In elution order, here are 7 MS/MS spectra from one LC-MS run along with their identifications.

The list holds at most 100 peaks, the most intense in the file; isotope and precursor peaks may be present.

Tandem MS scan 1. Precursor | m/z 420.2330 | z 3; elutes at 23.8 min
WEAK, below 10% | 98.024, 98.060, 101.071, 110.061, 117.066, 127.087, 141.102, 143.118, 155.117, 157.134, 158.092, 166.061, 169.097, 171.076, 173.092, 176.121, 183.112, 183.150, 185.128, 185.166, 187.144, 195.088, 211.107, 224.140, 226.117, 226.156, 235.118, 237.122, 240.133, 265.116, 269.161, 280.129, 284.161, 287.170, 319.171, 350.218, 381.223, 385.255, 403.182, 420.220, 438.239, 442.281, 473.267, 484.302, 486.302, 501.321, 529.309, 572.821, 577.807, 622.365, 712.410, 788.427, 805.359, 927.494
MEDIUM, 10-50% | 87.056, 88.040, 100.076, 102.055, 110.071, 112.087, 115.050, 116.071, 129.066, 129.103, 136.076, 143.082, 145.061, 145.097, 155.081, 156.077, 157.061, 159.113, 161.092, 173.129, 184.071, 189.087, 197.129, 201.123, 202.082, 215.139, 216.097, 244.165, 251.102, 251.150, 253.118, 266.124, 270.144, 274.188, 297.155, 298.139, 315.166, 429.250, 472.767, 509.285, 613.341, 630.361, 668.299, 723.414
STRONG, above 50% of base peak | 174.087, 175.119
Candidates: {"NSLSGAVEAVRR": "secure, 99%"}
Modifications: none; Formula: C51H91N19O18; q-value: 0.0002
Peak labels: 87.056 -> a1 | 102.055 -> immonium E | 112.087 -> immonium R-17 | 158.092 -> y1-17 | 174.087 -> a2 | 175.119 -> y1 | 176.121 -> y1 M+1 | 184.071 -> b2-18 | 202.082 -> b2 | 216.097 -> internal SGA | 287.170 -> a3 | 297.155 -> b3-18 | 298.139 -> b3-17 | 315.166 -> b3 | 429.250 -> y8(2+) | 472.767 -> y9(2+) | 473.267 -> y9(2+) M+1 | 484.302 -> y4-17 | 501.321 -> y4 | 529.309 -> y10(2+) | 572.821 -> y11(2+) | 613.341 -> y5-17 | 630.361 -> y5 | 712.410 -> y6-17 | 927.494 -> y9-17
Probably mixed in: STLAYTIAGHPK (3+, m/z 420.23): 189.087 -> b2 | 244.165 -> y2 | 381.223 -> y3 | 509.285 -> y5 | 622.365 -> y6 | 723.414 -> y7

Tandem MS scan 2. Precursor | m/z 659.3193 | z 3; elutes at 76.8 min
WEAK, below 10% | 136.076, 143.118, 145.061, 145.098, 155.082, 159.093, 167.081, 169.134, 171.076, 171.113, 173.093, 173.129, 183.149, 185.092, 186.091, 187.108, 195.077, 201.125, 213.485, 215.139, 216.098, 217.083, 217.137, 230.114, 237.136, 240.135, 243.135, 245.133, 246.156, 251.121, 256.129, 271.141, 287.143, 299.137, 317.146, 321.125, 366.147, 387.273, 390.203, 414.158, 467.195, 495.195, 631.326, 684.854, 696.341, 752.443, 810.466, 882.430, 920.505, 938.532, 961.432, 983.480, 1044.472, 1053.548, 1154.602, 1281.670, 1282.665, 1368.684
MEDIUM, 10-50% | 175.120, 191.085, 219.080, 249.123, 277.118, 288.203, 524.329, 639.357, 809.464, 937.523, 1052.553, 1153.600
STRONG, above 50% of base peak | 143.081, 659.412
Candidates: {"SMFELSGATDQGLDHVLR": "probable, 90%"}
Modifications: none; Formula: C84H134N24O29S; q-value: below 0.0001
Peak labels: 143.118 -> internal GL-28 | 145.061 -> internal SG | 145.098 -> internal AT-28 | 155.082 -> internal AT-18 | 171.113 -> internal GL | 173.093 -> internal AT | 173.129 -> internal LS-28 | 175.120 -> y1 | 191.085 -> a2 | 201.125 -> internal LS | 215.139 -> internal EL-28 | 216.098 -> internal SGA | 217.083 -> internal TD | 219.080 -> b2 | 230.114 -> internal GAT | 237.136 -> internal HV | 243.135 -> internal EL | 249.123 -> internal FE-28 | 277.118 -> internal FE | 288.203 -> y2 | 317.146 -> internal SGAT | 366.147 -> b3 | 387.273 -> y3 | 390.203 -> internal FEL | 467.195 -> a4 | 495.195 -> b4 | 524.329 -> y4 | 639.357 -> y5 | 684.854 -> y13(2+) | 752.443 -> y6 | 809.464 -> y7 | 810.466 -> y7 M+1 | 920.505 -> y8-17 | 937.523 -> y8 | 938.532 -> y8 M+1 | 1052.553 -> y9 | 1053.548 -> y9 M+1 | 1153.600 -> y10 | 1154.602 -> y10 M+1 | 1281.670 -> y12 | 1282.665 -> y12 M+1 | 1368.684 -> y13

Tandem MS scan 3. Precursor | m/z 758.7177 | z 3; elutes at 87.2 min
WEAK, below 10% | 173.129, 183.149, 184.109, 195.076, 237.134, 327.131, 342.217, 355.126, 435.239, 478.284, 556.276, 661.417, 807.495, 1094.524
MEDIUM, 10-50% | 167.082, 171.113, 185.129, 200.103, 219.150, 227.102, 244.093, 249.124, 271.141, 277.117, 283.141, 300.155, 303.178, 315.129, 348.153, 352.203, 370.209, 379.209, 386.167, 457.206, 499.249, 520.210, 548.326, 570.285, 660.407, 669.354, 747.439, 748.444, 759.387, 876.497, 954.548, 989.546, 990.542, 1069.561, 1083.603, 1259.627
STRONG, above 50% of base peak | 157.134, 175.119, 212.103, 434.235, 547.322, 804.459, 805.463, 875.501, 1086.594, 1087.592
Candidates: {"ALDAGAAVFEAGDPNAGSILSTAR": "secure, 99%"}
Modifications: none; Formula: C97H156N28O35; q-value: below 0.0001
Peak labels: 157.134 -> a2 | 171.113 -> internal AV | 175.119 -> y1 | 184.109 -> internal PN-28 | 185.129 -> b2 | 200.103 -> internal AGA | 212.103 -> internal PN | 244.093 -> internal DAG | 249.124 -> internal FE-28 | 271.141 -> internal AGAA | 277.117 -> internal FE | 283.141 -> internal PNA | 300.155 -> b3 | 315.129 -> internal DAGA | 327.131 -> internal DPN | 348.153 -> internal FEA | 434.235 -> y4 | 435.239 -> y4 M+1 | 499.249 -> b6 | 547.322 -> y5 | 548.326 -> y5 M+1 | 570.285 -> b7 | 660.407 -> y6 | 661.417 -> y6 M+1 | 669.354 -> b8 | 747.439 -> y7 | 748.444 -> y7 M+1 | 804.459 -> y8 | 805.463 -> y8 M+1 | 875.501 -> y9 | 876.497 -> y9 M+1 | 989.546 -> y10 | 990.542 -> y10 M+1 | 1069.561 -> y11-17 | 1086.594 -> y11 | 1087.592 -> y11 M+1

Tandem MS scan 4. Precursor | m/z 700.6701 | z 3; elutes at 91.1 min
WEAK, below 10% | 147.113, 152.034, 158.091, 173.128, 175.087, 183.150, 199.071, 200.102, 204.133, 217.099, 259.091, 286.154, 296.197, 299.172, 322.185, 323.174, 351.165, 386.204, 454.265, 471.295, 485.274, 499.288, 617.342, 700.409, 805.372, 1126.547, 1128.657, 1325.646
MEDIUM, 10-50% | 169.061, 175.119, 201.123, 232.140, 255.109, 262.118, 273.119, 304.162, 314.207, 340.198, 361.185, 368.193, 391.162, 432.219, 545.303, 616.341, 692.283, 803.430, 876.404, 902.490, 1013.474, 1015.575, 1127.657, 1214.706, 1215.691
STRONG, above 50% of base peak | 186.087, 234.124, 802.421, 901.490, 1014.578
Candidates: {"NFEELAAGAALHALSADDER": "secure, 99%"}
Modifications: none; Formula: C89H138N26O33; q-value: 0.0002
Peak labels: 158.091 -> y1-17 | 175.119 -> y1 | 200.102 -> internal AAG | 234.124 -> a2 | 262.118 -> b2 | 286.154 -> y2-18 | 304.162 -> y2 | 322.185 -> internal ALH | 391.162 -> b3 | 692.283 -> y6 | 805.372 -> y7 | 876.404 -> y8 | 1013.474 -> y9 | 1126.547 -> y10 | 1325.646 -> y13

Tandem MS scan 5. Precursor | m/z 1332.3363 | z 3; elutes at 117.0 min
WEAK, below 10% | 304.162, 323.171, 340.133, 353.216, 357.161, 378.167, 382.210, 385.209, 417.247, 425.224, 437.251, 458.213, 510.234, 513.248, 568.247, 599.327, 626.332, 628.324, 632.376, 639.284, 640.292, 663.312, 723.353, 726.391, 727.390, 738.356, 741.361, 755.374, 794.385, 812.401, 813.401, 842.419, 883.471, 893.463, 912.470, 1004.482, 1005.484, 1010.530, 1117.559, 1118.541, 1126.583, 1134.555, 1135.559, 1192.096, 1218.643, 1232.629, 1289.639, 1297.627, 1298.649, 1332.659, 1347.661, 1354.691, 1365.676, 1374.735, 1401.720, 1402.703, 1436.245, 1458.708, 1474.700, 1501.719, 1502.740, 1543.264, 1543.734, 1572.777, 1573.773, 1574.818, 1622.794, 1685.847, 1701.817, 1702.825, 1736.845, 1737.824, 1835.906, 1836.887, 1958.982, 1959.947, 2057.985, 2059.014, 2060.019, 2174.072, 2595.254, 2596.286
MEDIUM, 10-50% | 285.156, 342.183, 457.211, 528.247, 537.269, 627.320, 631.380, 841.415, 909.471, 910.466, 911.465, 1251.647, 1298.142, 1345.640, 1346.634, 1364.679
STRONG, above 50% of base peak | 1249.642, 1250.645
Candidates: {"GVQPMLDAVVDYLPNPLDVGSIEAHDPKDYDTIIER": "secure, 99%"}
Modifications: none; Formula: C177H276N44O59S; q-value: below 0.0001
Peak labels: 285.156 -> b3 | 304.162 -> y2 | 342.183 -> internal PML | 357.161 -> internal QPM | 378.167 -> internal VDY | 382.210 -> b4 | 385.209 -> internal DAVV | 417.247 -> y3 | 457.211 -> internal PMLD | 458.213 -> internal PMLD M+1 | 513.248 -> b5 | 528.247 -> internal PMLDA | 537.269 -> internal PNPLD | 626.332 -> b6 | 627.320 -> internal PMLDAV | 628.324 -> internal PMLDAV M+1 | 631.380 -> y5 | 723.353 -> b7-18 | 741.361 -> b7 | 794.385 -> b8-18 | 812.401 -> b8 | 813.401 -> b8 M+1 | 883.471 -> a9 | 893.463 -> b9-18 | 909.471 -> y7 | 911.465 -> b9 | 912.470 -> b9 M+1 | 1010.530 -> b10 | 1134.555 -> y20-18(2+) | 1192.096 -> y21(2+) | 1232.629 -> y10-17 | 1249.642 -> y10 | 1250.645 -> y10 M+1 | 1251.647 -> y10 M+2 | 1297.627 -> y23(2+) | 1347.661 -> y11-17 | 1364.679 -> y11 | 1365.676 -> y11 M+1 | 1401.720 -> b13 | 1501.719 -> y12 | 1543.734 -> b29(2+) | 1572.777 -> y13 | 1573.773 -> y13 M+1 | 1701.817 -> y14 | 1702.825 -> y14 M+1 | 1958.982 -> y17 | 2057.985 -> y18

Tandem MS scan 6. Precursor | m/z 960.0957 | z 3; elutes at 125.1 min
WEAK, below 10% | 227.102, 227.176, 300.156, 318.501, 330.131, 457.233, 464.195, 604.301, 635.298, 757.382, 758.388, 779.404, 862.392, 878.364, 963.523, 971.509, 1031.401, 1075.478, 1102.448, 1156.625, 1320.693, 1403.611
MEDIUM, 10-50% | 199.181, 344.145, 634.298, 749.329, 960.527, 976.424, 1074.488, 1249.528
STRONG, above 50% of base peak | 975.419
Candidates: {"GNAC(cam)VDDAVEAFLLDDVVPEDGLRC(cam)E": "probable, 90%"}
Modifications: carbamidomethylation on C4 and carbamidomethylation on C25; Formula: C120H188N32O46S2; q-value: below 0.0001
Peak labels: 199.181 -> internal LL-28 | 227.102 -> internal PE | 227.176 -> internal LL | 300.156 -> internal AVE | 330.131 -> internal VDD | 344.145 -> internal LDD | 457.233 -> internal LLDD | 464.195 -> y3 | 634.298 -> y5 | 635.298 -> y5 M+1 | 749.329 -> y6 | 878.364 -> y7 | 975.419 -> y8 | 976.424 -> y8 M+1 | 1031.401 -> b10 | 1074.488 -> y9 | 1102.448 -> b11 | 1249.528 -> b12 | 1403.611 -> y12

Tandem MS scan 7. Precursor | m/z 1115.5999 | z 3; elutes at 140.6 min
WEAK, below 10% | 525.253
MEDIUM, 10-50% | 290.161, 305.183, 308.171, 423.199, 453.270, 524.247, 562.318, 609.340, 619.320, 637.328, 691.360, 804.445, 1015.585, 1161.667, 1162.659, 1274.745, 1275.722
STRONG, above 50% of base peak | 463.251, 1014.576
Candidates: {"HGLDTISVTGNVLRDYLTDLFPILEVGTSAK": "probable, 90%"}
Modifications: none; Formula: C150H242N38O48; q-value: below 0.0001
Peak labels: 290.161 -> b3-18 | 305.183 -> y3 | 308.171 -> b3 | 423.199 -> b4 | 453.270 -> internal PILE | 463.251 -> y5 | 524.247 -> b5 | 562.318 -> y6 | 619.320 -> b6-18 | 637.328 -> b6 | 691.360 -> y7 | 804.445 -> y8 | 1014.576 -> y10 | 1015.585 -> y10 M+1 | 1274.745 -> y12

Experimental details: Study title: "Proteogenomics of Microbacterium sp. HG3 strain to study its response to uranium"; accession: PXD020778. The sample is from Microbacterium sp. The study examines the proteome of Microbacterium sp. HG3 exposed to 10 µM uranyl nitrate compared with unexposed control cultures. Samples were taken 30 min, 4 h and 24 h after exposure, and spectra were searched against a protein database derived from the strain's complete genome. Recorded for this sample: strain: HG3. Protease: trypsin. The mass spectrometer used for acquisition was Q Exactive HF.